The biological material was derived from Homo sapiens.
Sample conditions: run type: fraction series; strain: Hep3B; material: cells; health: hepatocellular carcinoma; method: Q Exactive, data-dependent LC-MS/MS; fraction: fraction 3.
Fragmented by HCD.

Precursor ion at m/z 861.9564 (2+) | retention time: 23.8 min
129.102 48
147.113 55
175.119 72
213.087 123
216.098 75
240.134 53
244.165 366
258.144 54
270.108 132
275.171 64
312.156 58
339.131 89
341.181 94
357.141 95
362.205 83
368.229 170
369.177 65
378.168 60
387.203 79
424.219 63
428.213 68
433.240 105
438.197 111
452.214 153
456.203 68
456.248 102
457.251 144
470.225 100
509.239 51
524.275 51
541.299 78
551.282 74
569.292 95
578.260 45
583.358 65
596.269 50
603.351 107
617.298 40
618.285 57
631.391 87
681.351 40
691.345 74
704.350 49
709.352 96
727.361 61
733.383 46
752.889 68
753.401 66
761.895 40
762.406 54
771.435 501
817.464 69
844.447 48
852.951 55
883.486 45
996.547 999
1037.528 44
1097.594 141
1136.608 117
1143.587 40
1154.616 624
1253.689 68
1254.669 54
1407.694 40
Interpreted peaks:
- y1, 147.113
- y3, 275.171
- y4, 362.205
- y5, 433.240
- y7, 603.351
- y9, 771.435
- y11, 996.547
- y12, 1097.594
- y13, 1154.616
- y14, 1253.689
- y16^2, 733.383
- y17^2, 761.895
- b3, 258.144
- b5, 470.225
- b6, 569.292
- b8, 727.361
- y1-18, 129.102
- y13-18, 1136.608
- y17-18^2, 752.889
- b3-18, 240.134
- b5-18, 452.214
- b6-18, 551.282
- b8-18, 709.352
- a6, 541.299
- prec-18^2, 852.951
- int. PD, 213.087
- int. ASG, 216.098
- int. GPD, 270.108
- int. PDV, 312.156
- int. SGPD, 357.141
- int. GPDV, 369.177
- int. TPQP, 424.219
Candidate sequences:
  LSGPDVGTPQPAGLASGAK, 0.99
Chemical formula: C74H123N21O26; Calculated monoisotopic mass: 1721.8948 Da; Mass error: +2.0 ppm; Backbone bonds with an ion: 12 of 18; Species: Homo sapiens; Order not fixed by the main ion series: L1-S2, P4-D5, P9-Q10, P11-A12, G13-L14, G17-A18